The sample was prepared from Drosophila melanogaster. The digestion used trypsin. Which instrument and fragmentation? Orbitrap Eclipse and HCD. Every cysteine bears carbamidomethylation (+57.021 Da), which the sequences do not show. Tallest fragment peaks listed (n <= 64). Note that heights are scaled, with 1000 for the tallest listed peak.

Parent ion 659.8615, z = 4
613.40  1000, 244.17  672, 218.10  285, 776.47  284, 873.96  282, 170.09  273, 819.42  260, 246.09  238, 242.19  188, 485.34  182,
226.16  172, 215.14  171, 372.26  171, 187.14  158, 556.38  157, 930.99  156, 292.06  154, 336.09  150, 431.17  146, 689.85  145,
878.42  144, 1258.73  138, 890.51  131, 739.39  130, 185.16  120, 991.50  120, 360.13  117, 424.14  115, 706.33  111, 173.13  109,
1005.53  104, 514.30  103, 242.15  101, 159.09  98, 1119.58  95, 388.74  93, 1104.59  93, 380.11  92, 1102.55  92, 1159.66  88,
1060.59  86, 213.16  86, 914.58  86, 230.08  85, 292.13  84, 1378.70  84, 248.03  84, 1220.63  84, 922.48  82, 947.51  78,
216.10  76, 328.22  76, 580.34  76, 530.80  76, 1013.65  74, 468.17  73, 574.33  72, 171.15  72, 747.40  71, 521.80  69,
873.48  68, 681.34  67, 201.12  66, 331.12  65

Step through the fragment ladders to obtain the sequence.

The precursor at m/z 659.8615 with charge 4+ has a neutral mass of 2635.417 Da.

y-ion series, C-terminus onward, starting at 19.018 (water plus a proton):
y2 244.17: +225.15 = a gap that could be K + P
y3 372.26: +128.09 = K
y4 485.34: +113.08 = L/I
y5 556.38: +71.04 = A
y6 613.40: +57.02 = G
y7 776.47: +163.07 = Y
y8 890.51: +114.04 = N
y9 1005.53: +115.02 = D
y10 1119.58: +114.05 = N
y11 1220.63: +101.05 = T
y13 1378.70: +158.07 = a gap that could be A + S, or G + T
Step from the last y ion to MH+: 1257.72 = residues left unassigned

For the b series, read from the N-terminus and start from a proton (1.007):
b2 246.09: +245.08 = a gap that could be M + N
b3 360.13: +114.04 = N
b4 431.17: +71.04 = A
b6 706.33: +275.16 = a gap that could be F + K
b7 819.42: +113.09 = L/I
b8 947.51: +128.09 = K
b9 1060.59: +113.08 = L/I
b10 1159.66: +99.07 = V
b11 1258.73: +99.07 = V

Putting the steps together: {245.08}NA{275.16}LKLVV{158.07}TNDNYGALK{225.15}. This is not a full sequence. L is written for L/I.

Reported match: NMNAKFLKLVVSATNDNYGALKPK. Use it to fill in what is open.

The gap of 245.08 is NM, calculated 245.083.
The gap of 275.16 is KF, calculated 275.163.
The gap of 158.07 is SA, calculated 158.069.
The gap of 225.15 is PK, calculated 225.148.
Peptide mass: 2635.416 Da (calculated).

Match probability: 0.99
Annotated peaks:
m/z 185.16: internal LV-CO
m/z 213.16: internal LV
m/z 216.10: internal TN
m/z 218.10: a2
m/z 226.16: y2-H2O
m/z 230.08: internal ND
m/z 242.15: internal GAL
m/z 242.19: internal LK
m/z 244.17: y2
m/z 246.09: b2
m/z 292.13: internal YGA
m/z 331.12: internal TND
m/z 360.13: b3
m/z 372.26: y3
m/z 388.74: y7 2+
m/z 431.17: b4
m/z 485.34: y4
m/z 521.80: b9-H2O 2+
m/z 530.80: b9 2+
m/z 556.38: y5
m/z 580.34: b10 2+
m/z 613.40: y6
m/z 681.34: y13-NH3 2+
m/z 689.85: y13 2+
m/z 706.33: b6
m/z 739.39: y14 2+
m/z 776.47: y7
m/z 819.42: b7
m/z 873.48: y8-NH3
m/z 873.96: b16 2+
m/z 890.51: y8
m/z 922.48: b17-NH3 2+
m/z 930.99: b17 2+
m/z 947.51: b8
m/z 1005.53: y9
m/z 1060.59: b9
m/z 1102.55: y10-NH3
m/z 1119.58: y10
m/z 1159.66: b10
m/z 1220.63: y11
m/z 1258.73: b11
m/z 1378.70: y13